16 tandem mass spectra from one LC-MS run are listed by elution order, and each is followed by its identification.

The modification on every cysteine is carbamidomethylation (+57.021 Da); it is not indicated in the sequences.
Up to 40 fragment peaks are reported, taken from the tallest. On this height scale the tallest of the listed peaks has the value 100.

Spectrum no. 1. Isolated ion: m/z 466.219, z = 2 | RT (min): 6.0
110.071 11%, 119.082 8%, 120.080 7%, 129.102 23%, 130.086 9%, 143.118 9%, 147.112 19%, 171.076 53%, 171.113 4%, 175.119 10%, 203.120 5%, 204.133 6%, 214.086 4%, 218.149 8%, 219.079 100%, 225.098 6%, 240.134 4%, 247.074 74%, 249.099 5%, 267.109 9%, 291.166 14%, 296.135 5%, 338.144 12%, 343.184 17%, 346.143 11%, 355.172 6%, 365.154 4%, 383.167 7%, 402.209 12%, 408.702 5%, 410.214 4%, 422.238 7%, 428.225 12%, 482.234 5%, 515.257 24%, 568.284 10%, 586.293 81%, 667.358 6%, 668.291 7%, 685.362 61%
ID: DMVASHSGK
Certainty: high
Ions assigned: y1 = 147.112, y2 = 204.133, y3 = 291.166, y4 = 428.225, y5 = 515.257, y6 = 586.293, y7 = 685.362, y7 2+ = 343.184, y8 2+ = 408.702, b2 = 247.074, b3 = 346.143, y1-H2O = 129.102, y1-NH3 = 130.086, y4-H2O = 410.214, y6-H2O = 568.284, a2 = 219.079, internal VA-CO = 143.118, internal VA = 171.113, internal SH = 225.098, internal ASH = 296.135, internal ASHS = 383.167, immonium H = 110.071

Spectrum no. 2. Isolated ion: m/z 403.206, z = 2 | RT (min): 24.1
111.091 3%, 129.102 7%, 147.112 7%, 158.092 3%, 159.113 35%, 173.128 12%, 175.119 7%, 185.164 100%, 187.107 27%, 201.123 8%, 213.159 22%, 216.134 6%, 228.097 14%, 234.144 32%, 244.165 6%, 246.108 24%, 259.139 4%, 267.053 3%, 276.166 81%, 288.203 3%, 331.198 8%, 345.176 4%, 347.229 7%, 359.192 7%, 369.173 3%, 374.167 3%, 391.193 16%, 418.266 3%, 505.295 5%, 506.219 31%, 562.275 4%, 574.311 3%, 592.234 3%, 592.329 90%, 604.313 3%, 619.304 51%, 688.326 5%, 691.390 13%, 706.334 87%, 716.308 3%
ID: VSLDDTR
Certainty: high
Protein match: Uncharacterized protein (AXG93_4343s1510, A0A176VVR0)
Residues: 371-377
Taxon: Marchantia polymorpha
Ions assigned: y1 = 175.119, y2 = 276.166, y3 = 391.193, y4 = 506.219, y5 = 619.304, y6 = 706.334, b2 = 187.107, y1-NH3 = 158.092, y2-NH3 = 259.139, y3-NH3 = 374.167, y6-H2O = 688.326, a2 = 159.113, internal SL-CO = 173.128, internal SL = 201.123
Likely also present: LVSSAISK (2+, m/z 402.74): y1 = 147.112, b2 = 213.159, y2 = 234.144, y3 = 347.229, y4 = 418.266, y5 = 505.295, y6 = 592.329

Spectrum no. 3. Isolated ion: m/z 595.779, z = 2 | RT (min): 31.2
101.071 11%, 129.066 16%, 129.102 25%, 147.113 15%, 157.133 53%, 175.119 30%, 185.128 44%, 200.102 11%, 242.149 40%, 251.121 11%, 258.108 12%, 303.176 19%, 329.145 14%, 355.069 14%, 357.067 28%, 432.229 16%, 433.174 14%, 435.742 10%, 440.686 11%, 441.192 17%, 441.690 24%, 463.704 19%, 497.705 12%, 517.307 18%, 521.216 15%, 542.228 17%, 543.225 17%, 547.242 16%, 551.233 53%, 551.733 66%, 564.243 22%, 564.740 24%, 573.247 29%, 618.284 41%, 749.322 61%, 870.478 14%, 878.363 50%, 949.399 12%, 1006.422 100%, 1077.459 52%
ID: IAGAEMADEQR
Certainty: high
Ions assigned: y1 = 175.119, y2 = 303.176, y4 = 547.242, y5 = 618.284, y6 = 749.322, y7 = 878.363, y8 = 949.399, y9 = 1006.422, y10 = 1077.459, b2 = 185.128, b3 = 242.149, a2 = 157.133, internal AG = 129.066, internal AGA = 200.102, internal EQ = 258.108, internal AGAE = 329.145, immonium Q = 101.071

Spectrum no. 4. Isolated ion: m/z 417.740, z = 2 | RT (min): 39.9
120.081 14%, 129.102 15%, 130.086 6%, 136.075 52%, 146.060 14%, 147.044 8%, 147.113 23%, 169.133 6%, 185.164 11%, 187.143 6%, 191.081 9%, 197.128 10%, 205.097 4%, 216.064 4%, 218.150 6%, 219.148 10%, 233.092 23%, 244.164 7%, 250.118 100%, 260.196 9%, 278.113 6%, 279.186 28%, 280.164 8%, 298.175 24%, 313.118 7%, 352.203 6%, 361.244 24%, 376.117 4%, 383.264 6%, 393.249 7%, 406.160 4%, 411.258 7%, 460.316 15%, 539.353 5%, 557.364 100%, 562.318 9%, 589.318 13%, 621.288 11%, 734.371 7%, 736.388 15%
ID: NYPVTIK
Certainty: high
Protein match: MD-2-related lipid-recognition domain-containing protein (AXG93_2381s1300, A0A176VNE0)
Residues: 35-41
Taxon: Marchantia polymorpha
Ions assigned: y1 = 147.113, y2 = 260.196, y3 = 361.244, y4 = 460.316, y5 = 557.364, y5 2+ = 279.186, b2 = 278.113, y1-H2O = 129.102, y1-NH3 = 130.086, y5-H2O = 539.353, y6-NH3 2+ = 352.203, a2 = 250.118, internal PV-CO = 169.133, internal PV = 197.128, internal PVT-H2O = 280.164, internal PVT = 298.175, internal PVTI = 411.258, immonium Y = 136.075

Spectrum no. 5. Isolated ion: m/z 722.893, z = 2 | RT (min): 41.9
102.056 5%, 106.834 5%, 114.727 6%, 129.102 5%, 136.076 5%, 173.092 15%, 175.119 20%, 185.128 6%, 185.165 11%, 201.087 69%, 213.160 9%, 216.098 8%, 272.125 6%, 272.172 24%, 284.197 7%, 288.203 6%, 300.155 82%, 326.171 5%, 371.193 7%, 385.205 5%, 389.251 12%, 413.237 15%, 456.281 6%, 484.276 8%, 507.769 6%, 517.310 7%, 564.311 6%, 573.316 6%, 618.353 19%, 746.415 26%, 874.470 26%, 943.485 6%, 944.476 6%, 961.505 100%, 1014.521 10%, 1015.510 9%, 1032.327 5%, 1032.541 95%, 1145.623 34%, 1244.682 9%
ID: AEVLASQQTQTIR
Certainty: high
Ions assigned: y1 = 175.119, y2 = 288.203, y3 = 389.251, y4 = 517.310, y5 = 618.353, y6 = 746.415, y7 = 874.470, y8 = 961.505, y9 = 1032.541, y10 = 1145.623, y10 2+ = 573.316, y11 = 1244.682, b2 = 201.087, b3 = 300.155, b4 = 413.237, b5 = 484.276, y8-H2O = 943.485, y8-NH3 = 944.476, y9-NH3 = 1015.510, y9-H2O 2+ = 507.769, y10-H2O 2+ = 564.311, a2 = 173.092, a5 = 456.281, internal LA = 185.128, internal VL-CO = 185.165, internal VL = 213.160, internal SQ = 216.098, internal VLA = 284.197, immonium E = 102.056

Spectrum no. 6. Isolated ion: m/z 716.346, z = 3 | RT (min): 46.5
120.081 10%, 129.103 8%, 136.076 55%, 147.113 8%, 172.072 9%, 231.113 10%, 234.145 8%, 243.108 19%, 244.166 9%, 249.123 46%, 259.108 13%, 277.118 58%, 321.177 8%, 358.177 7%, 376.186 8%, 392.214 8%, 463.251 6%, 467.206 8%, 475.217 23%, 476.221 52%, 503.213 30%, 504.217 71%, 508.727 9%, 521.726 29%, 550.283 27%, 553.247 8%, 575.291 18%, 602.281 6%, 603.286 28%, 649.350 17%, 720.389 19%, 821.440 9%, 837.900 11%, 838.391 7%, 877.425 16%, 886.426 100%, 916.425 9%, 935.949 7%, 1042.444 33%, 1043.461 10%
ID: EFVPPSHTDTNTTAVSAASSK
Certainty: high
Ions assigned: y1 = 147.113, y2 = 234.145, y3 = 321.177, y4 = 392.214, y5 = 463.251, y6 = 550.283, y7 = 649.350, y8 = 720.389, y9 = 821.440, y17 2+ = 837.900, y18 2+ = 886.426, b2 = 277.118, b3 = 376.186, y1-H2O = 129.103, b2-H2O = 259.108, b3-H2O = 358.177, b8-H2O = 877.425, a2 = 249.123, immonium F = 120.081

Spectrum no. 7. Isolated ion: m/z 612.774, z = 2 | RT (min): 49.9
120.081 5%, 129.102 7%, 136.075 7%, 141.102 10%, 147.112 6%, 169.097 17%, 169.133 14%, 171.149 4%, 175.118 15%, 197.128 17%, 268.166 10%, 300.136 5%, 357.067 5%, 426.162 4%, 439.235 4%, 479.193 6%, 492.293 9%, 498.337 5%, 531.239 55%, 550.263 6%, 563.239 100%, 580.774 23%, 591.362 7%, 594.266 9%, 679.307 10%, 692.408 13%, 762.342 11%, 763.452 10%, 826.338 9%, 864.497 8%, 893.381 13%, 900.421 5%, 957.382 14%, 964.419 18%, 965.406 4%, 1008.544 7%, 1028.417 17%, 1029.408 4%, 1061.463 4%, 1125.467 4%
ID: VPAMM[+15.9949]ELM[+15.9949]DR
Certainty: high
Ions assigned: y1 = 175.118, y4 = 550.263, y5 = 679.307, y6 = 826.338, y7 = 957.382, y7 2+ = 479.193, y8 = 1028.417, y9 = 1125.467, y9 2+ = 563.239, b2 = 197.128, b3 = 268.166, y6-CH4SO = 762.342, y7-CH4SO = 893.381, y8-CH4SO = 964.419, y9-CH4SO 2+ = 531.239, a2 = 169.133, precursor-CH4SO 2+ = 580.774, internal PA-CO = 141.102, internal PA = 169.097, internal PAM = 300.136
Likely also present: ESGSTATVAFVR (2+, m/z 612.82): y4 = 492.293, y5 = 591.362, y6 = 692.408, y8 = 864.497, y10 = 1008.544

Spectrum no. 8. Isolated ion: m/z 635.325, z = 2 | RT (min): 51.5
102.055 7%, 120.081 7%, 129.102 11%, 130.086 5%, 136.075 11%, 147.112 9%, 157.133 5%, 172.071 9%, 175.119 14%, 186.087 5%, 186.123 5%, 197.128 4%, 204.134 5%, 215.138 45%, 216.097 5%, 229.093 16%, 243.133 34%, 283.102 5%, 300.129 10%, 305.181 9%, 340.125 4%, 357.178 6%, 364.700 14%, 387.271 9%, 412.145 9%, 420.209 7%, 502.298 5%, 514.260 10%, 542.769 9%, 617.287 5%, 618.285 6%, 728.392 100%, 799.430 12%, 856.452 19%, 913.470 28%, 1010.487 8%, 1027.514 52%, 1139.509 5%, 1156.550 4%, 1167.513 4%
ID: LENGGAPEDVLR
Certainty: high
Ions assigned: y1 = 175.119, y3 = 387.271, y4 = 502.298, y6 = 728.392, y6 2+ = 364.700, y7 = 799.430, y8 = 856.452, y9 = 913.470, y10 = 1027.514, y10 2+ = 514.260, y11 = 1156.550, b2 = 243.133, b3 = 357.178, y10-NH3 = 1010.487, a2 = 215.138, internal NG = 172.071, internal GGA = 186.087, internal NGG = 229.093, internal NGGA = 300.129, immonium E = 102.055

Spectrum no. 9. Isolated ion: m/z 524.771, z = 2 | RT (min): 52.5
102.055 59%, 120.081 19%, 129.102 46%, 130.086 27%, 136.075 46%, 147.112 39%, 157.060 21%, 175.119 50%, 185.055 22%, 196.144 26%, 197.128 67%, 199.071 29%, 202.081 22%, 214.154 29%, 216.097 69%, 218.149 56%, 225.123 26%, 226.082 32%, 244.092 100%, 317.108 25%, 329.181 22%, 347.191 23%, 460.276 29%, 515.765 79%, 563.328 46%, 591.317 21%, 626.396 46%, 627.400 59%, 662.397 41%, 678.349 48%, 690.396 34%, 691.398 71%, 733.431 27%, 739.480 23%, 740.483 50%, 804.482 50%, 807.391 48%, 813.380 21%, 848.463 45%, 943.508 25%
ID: QLESMLEAK
Certainty: high
Protein match: CG-1 domain-containing protein (AXG93_3016s1380, A0A176WCI9)
Residues: 833-841
Taxon: Marchantia polymorpha
Ions assigned: y1 = 147.112, y2 = 218.149, y3 = 347.191, y4 = 460.276, y5 = 591.317, y6 = 678.349, y7 = 807.391, y1-H2O = 129.102, y1-NH3 = 130.086, y3-H2O = 329.181, b2-NH3 = 225.123, b7-H2O = 813.380, a2 = 214.154, precursor-H2O 2+ = 515.765, immonium E = 102.055

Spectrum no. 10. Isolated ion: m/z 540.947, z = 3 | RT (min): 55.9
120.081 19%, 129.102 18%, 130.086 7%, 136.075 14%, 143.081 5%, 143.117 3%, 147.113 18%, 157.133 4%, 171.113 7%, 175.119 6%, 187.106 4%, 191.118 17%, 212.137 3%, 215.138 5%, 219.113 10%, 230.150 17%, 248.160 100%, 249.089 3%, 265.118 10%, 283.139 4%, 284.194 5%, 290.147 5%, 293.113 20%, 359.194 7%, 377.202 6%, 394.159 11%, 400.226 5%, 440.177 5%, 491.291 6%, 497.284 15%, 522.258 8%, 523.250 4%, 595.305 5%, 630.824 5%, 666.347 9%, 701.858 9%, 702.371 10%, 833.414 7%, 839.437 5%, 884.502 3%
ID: AFAAAADAAEKGVEATK
Certainty: fairly high
Protein match: 3,4-dihydroxy-2-butanone kinase (AXG93_3415s1380, A0A176WEB1)
Residues: 530-546
Taxon: Marchantia polymorpha
Ions assigned: y1 = 147.113, y2 = 248.160, y12 2+ = 595.305, y13 2+ = 630.824, y14 2+ = 666.347, y15 2+ = 701.858, b2 = 219.113, b3 = 290.147, y1-H2O = 129.102, y1-NH3 = 130.086, y2-H2O = 230.150, a2 = 191.118, internal AA = 143.081, immonium F = 120.081

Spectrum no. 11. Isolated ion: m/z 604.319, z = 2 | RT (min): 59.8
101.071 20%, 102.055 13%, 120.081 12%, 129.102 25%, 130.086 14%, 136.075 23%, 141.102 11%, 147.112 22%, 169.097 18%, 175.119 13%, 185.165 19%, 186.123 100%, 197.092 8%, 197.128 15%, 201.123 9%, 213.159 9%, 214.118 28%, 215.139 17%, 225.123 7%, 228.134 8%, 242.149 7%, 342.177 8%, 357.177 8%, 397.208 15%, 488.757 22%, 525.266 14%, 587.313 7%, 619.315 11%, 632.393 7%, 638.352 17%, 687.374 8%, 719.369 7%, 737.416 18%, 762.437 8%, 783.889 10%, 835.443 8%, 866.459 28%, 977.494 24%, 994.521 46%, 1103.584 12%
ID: NVQEVLQSYK
Certainty: high
Protein match: ATP synthase subunit beta (AXG93_1502s1050, A0A176WFE7)
Residues: 454-463
Taxon: Marchantia polymorpha
Ions assigned: y1 = 147.112, y3 = 397.208, y4 = 525.266, y5 = 638.352, y6 = 737.416, y7 = 866.459, y8 = 994.521, b2 = 214.118, b3 = 342.177, y1-H2O = 129.102, y1-NH3 = 130.086, y8-NH3 = 977.494, y8-H2O 2+ = 488.757, b2-NH3 = 197.092, a2 = 186.123, internal VL-CO = 185.165, internal VL = 213.159, internal VQ = 228.134, internal LQ = 242.149, internal VQE = 357.177, immonium Q = 101.071, immonium E = 102.055, immonium Y = 136.075

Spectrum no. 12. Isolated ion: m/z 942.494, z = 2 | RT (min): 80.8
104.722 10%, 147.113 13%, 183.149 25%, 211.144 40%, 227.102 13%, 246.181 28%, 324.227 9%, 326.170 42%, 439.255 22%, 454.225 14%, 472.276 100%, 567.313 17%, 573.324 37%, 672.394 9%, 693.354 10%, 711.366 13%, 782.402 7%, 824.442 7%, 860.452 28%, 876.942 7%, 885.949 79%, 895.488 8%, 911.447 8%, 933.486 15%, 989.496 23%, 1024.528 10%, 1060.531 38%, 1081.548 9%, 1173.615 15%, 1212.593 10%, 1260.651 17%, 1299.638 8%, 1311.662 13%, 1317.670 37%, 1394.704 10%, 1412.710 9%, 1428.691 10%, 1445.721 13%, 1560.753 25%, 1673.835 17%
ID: IPLDQGSLAEGMVTPEVK
Certainty: high
Protein match: DJ-1/PfpI domain-containing protein (AXG93_2841s1030, A0A176WR29)
Residues: 53-70
Taxon: Marchantia polymorpha
Ions assigned: y1 = 147.113, y2 = 246.181, y4 = 472.276, y5 = 573.324, y6 = 672.394, y8 = 860.452, y9 = 989.496, y10 = 1060.531, y11 = 1173.615, y12 = 1260.651, y13 = 1317.670, y14 = 1445.721, y15 = 1560.753, y16 = 1673.835, y17 2+ = 885.949, b2 = 211.144, b3 = 324.227, b4 = 439.255, b5 = 567.313, b7 = 711.366, b8 = 824.442, b9 = 895.488, b10 = 1024.528, b11 = 1081.548, b12 = 1212.593, b13 = 1311.662, b14 = 1412.710, y14-NH3 = 1428.691, y17-H2O 2+ = 876.942, b7-H2O = 693.354, b14-H2O = 1394.704, a2 = 183.149, precursor-H2O 2+ = 933.486, internal PE = 227.102, internal PLD = 326.170

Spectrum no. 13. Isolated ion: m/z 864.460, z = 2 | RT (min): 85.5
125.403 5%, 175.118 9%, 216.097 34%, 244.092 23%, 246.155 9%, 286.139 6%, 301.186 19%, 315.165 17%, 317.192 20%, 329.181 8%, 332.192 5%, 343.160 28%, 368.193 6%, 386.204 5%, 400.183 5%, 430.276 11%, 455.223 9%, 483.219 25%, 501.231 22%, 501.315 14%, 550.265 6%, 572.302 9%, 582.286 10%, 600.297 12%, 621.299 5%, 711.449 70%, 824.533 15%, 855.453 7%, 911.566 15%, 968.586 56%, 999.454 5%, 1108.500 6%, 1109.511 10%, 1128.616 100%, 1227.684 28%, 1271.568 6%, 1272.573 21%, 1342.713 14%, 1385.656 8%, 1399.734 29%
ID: TGGLGDVCGSLPIALAAR
Certainty: high
Ions assigned: y1 = 175.118, y2 = 246.155, y3 = 317.192, y4 = 430.276, y5 = 501.315, y7 = 711.449, y8 = 824.533, y9 = 911.566, y10 = 968.586, y11 = 1128.616, y12 = 1227.684, y13 = 1342.713, y14 = 1399.734, b3 = 216.097, b4 = 329.181, b5 = 386.204, b6 = 501.231, b7 = 600.297, b5-H2O = 368.193, b6-H2O = 483.219, b7-H2O = 582.286, b11-H2O = 999.454, a4 = 301.186, a7 = 572.302, precursor-H2O 2+ = 855.453, internal LGD = 286.139
Likely also present: GADVIYSDVWASMGQK (2+, m/z 863.91): b3 = 244.092, y3 = 332.192, b4 = 343.160, y5 = 550.265, y6 = 621.299, y10 = 1108.500, y11 = 1271.568

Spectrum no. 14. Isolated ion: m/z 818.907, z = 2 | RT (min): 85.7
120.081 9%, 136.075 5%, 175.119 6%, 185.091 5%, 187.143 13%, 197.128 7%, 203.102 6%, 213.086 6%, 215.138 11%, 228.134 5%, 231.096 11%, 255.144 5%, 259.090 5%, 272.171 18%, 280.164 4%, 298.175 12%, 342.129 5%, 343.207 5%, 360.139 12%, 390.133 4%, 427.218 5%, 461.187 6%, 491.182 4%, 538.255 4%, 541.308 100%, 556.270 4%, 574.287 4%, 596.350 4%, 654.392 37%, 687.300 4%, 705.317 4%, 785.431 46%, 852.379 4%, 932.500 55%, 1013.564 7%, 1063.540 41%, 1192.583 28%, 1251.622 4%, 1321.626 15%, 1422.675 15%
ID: LTTEEMFMLPTAPR
Certainty: high
Protein match: Uncharacterized protein (AXG93_517s1380, A0A176VJN6)
Residues: 78-91
Taxon: Marchantia polymorpha
Ions assigned: y1 = 175.119, y2 = 272.171, y3 = 343.207, y5 = 541.308, y6 = 654.392, y7 = 785.431, y8 = 932.500, y9 = 1063.540, y10 = 1192.583, y11 = 1321.626, y12 = 1422.675, b2 = 215.138, b6 = 705.317, b7 = 852.379, y2-NH3 = 255.144, b2-H2O = 197.128, b3-H2O = 298.175, b4-H2O = 427.218, b6-H2O = 687.300, a2 = 187.143, internal TT-H2O = 185.091, internal TT = 203.102, internal TE-H2O = 213.086, internal TE = 231.096, internal EE = 259.090, internal TEE-H2O = 342.129, internal TEE = 360.139, internal EEM = 390.133, internal TTEE = 461.187, internal TEEM = 491.182, immonium F = 120.081

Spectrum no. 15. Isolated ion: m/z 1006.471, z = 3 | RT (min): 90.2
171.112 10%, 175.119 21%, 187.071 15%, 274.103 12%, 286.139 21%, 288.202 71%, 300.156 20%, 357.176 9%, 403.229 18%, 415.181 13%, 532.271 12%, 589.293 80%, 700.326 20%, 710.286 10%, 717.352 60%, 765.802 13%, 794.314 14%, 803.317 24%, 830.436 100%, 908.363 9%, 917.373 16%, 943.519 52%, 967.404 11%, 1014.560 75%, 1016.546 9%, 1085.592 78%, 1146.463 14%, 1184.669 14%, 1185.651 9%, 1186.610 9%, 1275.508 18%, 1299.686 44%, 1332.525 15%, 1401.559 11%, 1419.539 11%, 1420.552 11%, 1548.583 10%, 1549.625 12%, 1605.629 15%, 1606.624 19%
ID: DAIATHYGDSDEGSEGIDVAAILQGEDLR
Certainty: high
Protein match: Thioredoxin domain-containing protein (AXG93_4448s1140, A0A176VCP7)
Residues: 223-251
Taxon: Marchantia polymorpha
Ions assigned: y1 = 175.119, y2 = 288.202, y3 = 403.229, y4 = 532.271, y5 = 589.293, y6 = 717.352, y7 = 830.436, y8 = 943.519, y9 = 1014.560, y10 = 1085.592, y11 = 1184.669, y12 = 1299.686, b2 = 187.071, b3 = 300.156, b11 = 1146.463, b12 = 1275.508, b13 = 1332.525, b14 2+ = 710.286, b16 = 1605.629, b16 2+ = 803.317, b18 2+ = 917.373, y6-NH3 = 700.326, b14-H2O = 1401.559, b15-H2O 2+ = 765.802, b16-H2O 2+ = 794.314, b18-H2O 2+ = 908.363, internal GI = 171.112, internal EGS = 274.103, internal GID = 286.139, internal DVAA = 357.176, internal EGID = 415.181, b16 iso1 = 1606.624

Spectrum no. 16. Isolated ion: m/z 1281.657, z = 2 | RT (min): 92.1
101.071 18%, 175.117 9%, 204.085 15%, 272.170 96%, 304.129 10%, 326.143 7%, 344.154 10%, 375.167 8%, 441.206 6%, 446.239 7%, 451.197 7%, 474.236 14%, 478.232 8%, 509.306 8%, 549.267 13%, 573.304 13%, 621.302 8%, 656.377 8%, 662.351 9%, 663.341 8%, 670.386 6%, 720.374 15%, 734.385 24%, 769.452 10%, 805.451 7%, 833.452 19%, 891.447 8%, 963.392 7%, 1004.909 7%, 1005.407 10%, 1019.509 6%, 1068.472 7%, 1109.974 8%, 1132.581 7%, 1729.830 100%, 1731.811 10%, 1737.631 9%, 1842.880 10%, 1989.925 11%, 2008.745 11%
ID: VAVGM[+15.9949]VFLPQDEQLQSAALAAMEK
Certainty: fairly high
Protein match: glutamate synthase (ferredoxin) (AXG93_3217s1470, A0A176VWF3)
Residues: 198-221
Taxon: Marchantia polymorpha
Ions assigned: y4 = 478.232, y5 = 549.267, y6 = 662.351, y9 = 891.447, y10 = 1019.509, y11 = 1132.581, y16 = 1729.830, b5 = 474.236, b6 = 573.304, b7 = 720.374, b8 = 833.452, b6-CH4SO = 509.306, b7-CH4SO = 656.377, b8-CH4SO = 769.452, a5 = 446.239, internal VGM[+15.9949] = 304.129, internal AVGM[+15.9949] = 375.167, internal GM[+15.9949]VF = 451.197, immonium Q = 101.071

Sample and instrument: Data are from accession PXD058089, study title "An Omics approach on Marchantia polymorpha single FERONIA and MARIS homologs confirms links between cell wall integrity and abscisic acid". Sampled organism(s): Marchantia polymorpha. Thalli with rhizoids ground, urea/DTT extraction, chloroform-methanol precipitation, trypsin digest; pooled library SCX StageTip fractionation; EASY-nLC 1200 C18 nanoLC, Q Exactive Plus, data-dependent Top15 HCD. Sample conditions: run type: fraction series; material: thallus with rhizoids; pooled conditions: Tak-1, Tak-2, Mpfer-1, Mpmri-1; extract: strong cation exchange fractionation; fraction: SCX fraction 5. Protease for the digest: trypsin. Peptides were fragmented with HCD and the spectra were recorded on Q Exactive Plus.